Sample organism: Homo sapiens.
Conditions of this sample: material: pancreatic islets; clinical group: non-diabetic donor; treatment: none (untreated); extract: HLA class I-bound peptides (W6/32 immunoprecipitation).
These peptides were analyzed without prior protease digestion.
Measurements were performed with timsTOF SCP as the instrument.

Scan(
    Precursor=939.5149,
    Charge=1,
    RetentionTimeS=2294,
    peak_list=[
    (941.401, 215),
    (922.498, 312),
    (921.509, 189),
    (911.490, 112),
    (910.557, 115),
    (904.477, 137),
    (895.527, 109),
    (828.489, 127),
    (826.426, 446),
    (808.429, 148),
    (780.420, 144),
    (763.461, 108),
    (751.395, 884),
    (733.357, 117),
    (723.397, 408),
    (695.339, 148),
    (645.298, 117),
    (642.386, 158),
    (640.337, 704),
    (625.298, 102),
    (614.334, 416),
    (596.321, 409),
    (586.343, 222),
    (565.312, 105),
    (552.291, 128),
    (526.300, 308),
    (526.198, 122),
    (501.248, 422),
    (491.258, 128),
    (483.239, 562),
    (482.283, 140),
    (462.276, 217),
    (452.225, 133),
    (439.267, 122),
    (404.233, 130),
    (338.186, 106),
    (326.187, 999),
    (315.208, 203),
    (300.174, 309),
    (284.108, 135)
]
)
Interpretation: LWNSIHGL (0.99)
PTMs: none; Calculated mass: 938.4974 Da; Precursor mass error: +10.9 ppm; Explained intensity: 72%; Backbone bonds with an ion: 7 of 7; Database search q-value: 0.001; Protein's organism: Homo sapiens; Observed mass: 938.508 Da
Interpreted peaks: [(326.19, "y3"), (751.40, "b6"), (640.34, "y6"), (483.24, "b4-18"), (826.43, "y7"), (501.25, "b4"), (614.33, "b5"), (596.32, "b5-18"), (723.40, "a6"), (922.50, "parent-17"), (300.17, "b2"), (526.30, "y5"), (586.34, "a5"), (921.51, "parent-18"), (808.43, "b7"), (780.42, "a7"), (452.23, "internal NSIH"), (439.27, "y4"), (338.19, "internal SIH")]